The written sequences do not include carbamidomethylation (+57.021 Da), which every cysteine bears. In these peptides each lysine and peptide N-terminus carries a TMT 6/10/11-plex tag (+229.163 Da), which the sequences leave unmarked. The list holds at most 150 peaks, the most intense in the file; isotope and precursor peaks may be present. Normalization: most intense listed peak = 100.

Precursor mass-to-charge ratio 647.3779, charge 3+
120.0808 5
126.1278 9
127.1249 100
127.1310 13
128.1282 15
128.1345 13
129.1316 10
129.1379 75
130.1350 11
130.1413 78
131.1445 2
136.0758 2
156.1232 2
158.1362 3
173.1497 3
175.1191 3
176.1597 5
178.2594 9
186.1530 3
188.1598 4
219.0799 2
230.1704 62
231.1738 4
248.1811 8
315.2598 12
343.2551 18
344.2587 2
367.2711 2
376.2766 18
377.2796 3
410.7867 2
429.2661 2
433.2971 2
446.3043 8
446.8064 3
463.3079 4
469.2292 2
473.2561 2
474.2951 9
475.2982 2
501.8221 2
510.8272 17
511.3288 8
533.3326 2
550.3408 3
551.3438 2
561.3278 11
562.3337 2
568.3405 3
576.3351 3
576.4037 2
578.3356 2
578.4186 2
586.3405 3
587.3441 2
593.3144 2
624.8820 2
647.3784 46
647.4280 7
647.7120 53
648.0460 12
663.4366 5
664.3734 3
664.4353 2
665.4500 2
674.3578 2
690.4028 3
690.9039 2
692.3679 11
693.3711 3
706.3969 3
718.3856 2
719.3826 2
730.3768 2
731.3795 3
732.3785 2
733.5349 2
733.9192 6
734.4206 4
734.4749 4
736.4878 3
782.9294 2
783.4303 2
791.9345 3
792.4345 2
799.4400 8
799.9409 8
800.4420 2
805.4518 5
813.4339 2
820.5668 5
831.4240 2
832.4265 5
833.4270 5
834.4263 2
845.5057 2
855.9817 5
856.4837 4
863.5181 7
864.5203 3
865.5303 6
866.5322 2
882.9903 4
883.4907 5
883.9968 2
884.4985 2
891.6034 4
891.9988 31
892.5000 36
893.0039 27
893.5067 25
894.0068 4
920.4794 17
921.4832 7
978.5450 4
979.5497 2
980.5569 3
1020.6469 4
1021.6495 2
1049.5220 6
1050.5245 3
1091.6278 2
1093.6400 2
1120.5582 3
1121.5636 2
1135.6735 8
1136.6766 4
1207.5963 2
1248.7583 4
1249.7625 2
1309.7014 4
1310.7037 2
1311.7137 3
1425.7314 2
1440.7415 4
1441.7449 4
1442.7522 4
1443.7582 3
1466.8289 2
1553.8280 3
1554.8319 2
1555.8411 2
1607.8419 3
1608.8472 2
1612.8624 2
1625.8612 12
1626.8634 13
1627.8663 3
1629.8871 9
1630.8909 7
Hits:
1. LMSMIDEASKK	firm, 99%
Modifications: only the fixed ones
Elemental formula: C76[13C]12H153N16[15N]3O24S2
Mass error: +1.4 ppm
Share of listed intensity explained: 66%
Bonds covered: 10 of 10
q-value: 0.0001
Observed mass: 1939.112 Da
Stretches of unproven order: none
Assigned peaks:
* 376.2766 = y1
* 733.5349 = y2
* 367.2711 = y2++
* 820.5668 = y3
* 410.7867 = y3++
* 891.6034 = y4
* 446.3043 = y4++
* 1020.6469 = y5
* 510.8272 = y5++
* 1135.6735 = y6
* 568.3405 = y6++
* 1248.7583 = y7
* 624.8820 = y7++
* 690.4028 = y8++
* 1466.8289 = y9
* 733.9192 = y9++
* 799.4400 = y10++
* 343.2551 = b1
* 474.2951 = b2
* 561.3278 = b3
* 692.3679 = b4
* 805.4518 = b5
* 920.4794 = b6
* 1049.5220 = b7
* 1120.5582 = b8
* 1207.5963 = b9
* 782.9294 = b10++
* 501.8221 = y5-H2O++
* 674.3578 = b4-H2O
* 315.2598 = a1
* 533.3326 = a3
* 664.3734 = a4
* 647.3784 = parent+++
* 230.1704 = cleaved tag
* 126.1278 = tag reporter
* 127.1249 = tag reporter
* 127.1310 = tag reporter
* 128.1282 = tag reporter
* 128.1345 = tag reporter
* 129.1316 = tag reporter
* 129.1379 = tag reporter
* 130.1350 = tag reporter
* 130.1413 = tag reporter
* 131.1445 = tag reporter
* 231.1738 = cleaved tag M+1
* 344.2587 = b1 M+1
* 377.2796 = y1 M+1
* 446.8064 = y4++ M+1
* 475.2982 = b2 M+1
* 511.3288 = y5++ M+1
* 562.3337 = b3 M+1
* 647.7120 = parent+++ M+1
* 648.0460 = parent+++ M+2
* 690.9039 = y8++ M+1
* 693.3711 = b4 M+1
* 734.4206 = y9++ M+1
* 783.4303 = b10++ M+1
* 799.9409 = y10++ M+1
* 800.4420 = y10++ M+2
* 921.4832 = b6 M+1
* 1021.6495 = y5 M+1
* 1050.5245 = b7 M+1
* 1121.5636 = b8 M+1
* 1136.6766 = y6 M+1
* 1249.7625 = y7 M+1

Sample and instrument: Origin (species): Cricetulus griseus. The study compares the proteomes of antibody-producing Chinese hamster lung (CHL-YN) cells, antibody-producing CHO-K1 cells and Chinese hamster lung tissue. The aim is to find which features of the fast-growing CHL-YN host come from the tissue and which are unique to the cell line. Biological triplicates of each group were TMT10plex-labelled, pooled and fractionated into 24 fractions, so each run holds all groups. The sample: tmt channels: CHO-K1-IgG cells, CHL-YN-IgG cells, lung tissue (triplicates); fraction: 24. Digestion: trypsin. Acquisition details: instrument Orbitrap Fusion Lumos, fragmentation HCD.